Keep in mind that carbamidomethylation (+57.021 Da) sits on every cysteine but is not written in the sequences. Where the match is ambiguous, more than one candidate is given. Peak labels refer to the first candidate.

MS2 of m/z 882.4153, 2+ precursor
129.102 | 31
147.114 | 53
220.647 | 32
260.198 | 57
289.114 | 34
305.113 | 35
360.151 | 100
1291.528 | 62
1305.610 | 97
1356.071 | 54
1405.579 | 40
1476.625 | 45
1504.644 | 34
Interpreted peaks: 360.151 [b4], 1305.610 [y11], 1291.528 [b12], 260.198 [y2], 147.114 [y1], 1405.579 [b13], 289.114 [b3], 1504.644 [b14], 129.102 [y1-H2O]
Candidate: SSNAVGYTNYPDNVIK + a sodium ion in place of a proton (+21.982 Da) (site open)
Probability: 40%
Other contenders: something else (60%)
Neutral mass: 1762.816 Da

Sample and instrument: Source organism: Bacillus subtilis subsp. subtilis str. 168. Conditions of this sample: strain: 168; material: affinity pull-down eluate; extract: SDS-PAGE gel band, in-gel trypsin digest. For digestion, trypsin was used. Fragmentation used: HCD.